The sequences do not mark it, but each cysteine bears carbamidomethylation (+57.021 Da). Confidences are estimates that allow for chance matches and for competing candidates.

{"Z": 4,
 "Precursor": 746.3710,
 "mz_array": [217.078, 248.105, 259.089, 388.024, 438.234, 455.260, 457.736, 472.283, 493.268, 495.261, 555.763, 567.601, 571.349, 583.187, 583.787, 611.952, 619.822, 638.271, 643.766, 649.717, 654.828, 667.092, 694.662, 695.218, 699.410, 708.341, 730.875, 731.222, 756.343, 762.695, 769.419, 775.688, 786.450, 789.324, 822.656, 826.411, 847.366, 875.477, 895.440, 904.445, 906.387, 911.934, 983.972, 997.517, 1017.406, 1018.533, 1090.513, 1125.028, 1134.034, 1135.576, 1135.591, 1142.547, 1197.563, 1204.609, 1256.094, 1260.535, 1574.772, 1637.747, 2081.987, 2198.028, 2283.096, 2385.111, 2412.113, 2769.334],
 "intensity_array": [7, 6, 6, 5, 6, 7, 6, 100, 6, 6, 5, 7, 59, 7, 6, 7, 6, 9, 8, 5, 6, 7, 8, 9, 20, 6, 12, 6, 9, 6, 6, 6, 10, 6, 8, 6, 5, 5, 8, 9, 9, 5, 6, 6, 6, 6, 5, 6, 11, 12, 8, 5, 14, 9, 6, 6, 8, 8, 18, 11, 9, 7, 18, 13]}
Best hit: LTLQHVNSNQCLDKATEEDSQVPSIR - 0.90
Modifications: only the fixed ones | Chemical formula: C123H204N38O46S | Calculated monoisotopic mass: 2981.4513 Da | Precursor error: +1.2 ppm | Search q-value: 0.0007 | Organism: Mus musculus | Measured neutral mass: 2981.455 Da | Stretches of unproven order: L1-Q10, C11-L12, D13-K14, A15-E18, P23-R26
Annotation: y(4) = 472.283; y(5) +V = 571.349; y(6) +Q = 699.410; y(7) +S = 786.450; y(14) = 1574.772; b(10) = 1135.591; b(14)^2 = 826.411; b(18) = 2081.987; b(18)^3 = 694.662; b(20)^2 +DS = 1142.547; b(21) +Q = 2412.113; b(22)^2 +V = 1256.094; y(4)-17 = 455.260; y(7)-17 = 769.419; b(8)-18 = 875.477; b(8)-18^2 = 438.234; b(9)-18^2 = 495.261; b(19)-17^2 = 1090.513; b(20)-17^2 = 1134.034; b(21)-18^2 = 1197.563

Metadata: This one is from Mus musculus. Sample conditions: material: sperm from caudal epididymis; time: 8 weeks old; multiplexed genotypes: Tmem232 knockout and wild type. Protease for the digest: trypsin. For these measurements the instrument was timsTOF Pro. Note that fragments of known charge are reported as if singly charged.